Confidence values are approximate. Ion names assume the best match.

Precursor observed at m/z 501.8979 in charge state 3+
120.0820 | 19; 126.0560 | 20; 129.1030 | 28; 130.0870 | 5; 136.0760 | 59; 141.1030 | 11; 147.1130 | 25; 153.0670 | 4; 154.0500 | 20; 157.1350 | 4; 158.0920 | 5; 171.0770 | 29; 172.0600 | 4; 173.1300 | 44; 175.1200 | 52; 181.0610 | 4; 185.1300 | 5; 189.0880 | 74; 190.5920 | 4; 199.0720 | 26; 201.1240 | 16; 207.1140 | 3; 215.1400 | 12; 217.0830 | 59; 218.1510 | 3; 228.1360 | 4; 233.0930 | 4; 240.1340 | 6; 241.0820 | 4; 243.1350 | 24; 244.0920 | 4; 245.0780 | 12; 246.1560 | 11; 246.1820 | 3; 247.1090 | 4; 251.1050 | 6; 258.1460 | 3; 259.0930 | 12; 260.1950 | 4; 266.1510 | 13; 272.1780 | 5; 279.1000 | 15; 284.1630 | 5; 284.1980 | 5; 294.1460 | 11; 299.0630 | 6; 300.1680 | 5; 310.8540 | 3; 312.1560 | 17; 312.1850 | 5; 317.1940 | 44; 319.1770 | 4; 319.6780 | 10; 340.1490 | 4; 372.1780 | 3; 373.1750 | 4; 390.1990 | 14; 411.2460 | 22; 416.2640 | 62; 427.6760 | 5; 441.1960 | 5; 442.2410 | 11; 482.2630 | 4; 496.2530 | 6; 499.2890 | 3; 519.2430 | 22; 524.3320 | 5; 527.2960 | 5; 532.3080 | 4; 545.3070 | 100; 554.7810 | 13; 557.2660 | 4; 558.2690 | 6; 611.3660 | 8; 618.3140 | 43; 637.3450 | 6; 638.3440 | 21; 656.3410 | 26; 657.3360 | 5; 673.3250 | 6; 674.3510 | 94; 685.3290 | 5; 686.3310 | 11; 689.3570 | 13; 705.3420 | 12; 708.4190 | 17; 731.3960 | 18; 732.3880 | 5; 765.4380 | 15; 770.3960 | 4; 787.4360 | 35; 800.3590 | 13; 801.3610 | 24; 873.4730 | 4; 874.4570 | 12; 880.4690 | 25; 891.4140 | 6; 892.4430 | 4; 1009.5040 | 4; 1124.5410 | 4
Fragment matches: 136.0760 (Y immonium) | 158.0920 (y_1-NH3) | 175.1200 (y_1) | 189.0880 (a_2) | 199.0720 (b_2-H2O) | 217.0830 (b_2) | 411.2460 (y_3) | 496.2530 (y_9-H2O 2+) | 524.3320 (y_4) | 611.3660 (y_5) | 708.4190 (y_6) | 765.4380 (y_7) | 880.4690 (y_8) | 1009.5040 (y_9) | 1124.5410 (y_10)
Hits:
#1 SEYDES[Formyl]GPSIVHR	probable, 90%
PTMs: formylation on S6 | Molecular formula: C63H94N18O25 | Calculated monoisotopic mass: 1502.6638 Da | Source protein: Actin-7 (ACT7, P53492) | Species: Arabidopsis thaliana | Observed mass: 1502.672 Da

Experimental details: The sample was taken from Arabidopsis thaliana. Conditions of this sample: strain: Col-0; genotype: wild type; material: seedlings (cotyledons); treatment: lincomycin; time: 6 days after sowing; extract: soluble protein fraction. Proteolytic enzyme: trypsin. The experiment used Q Exactive as its mass spectrometer.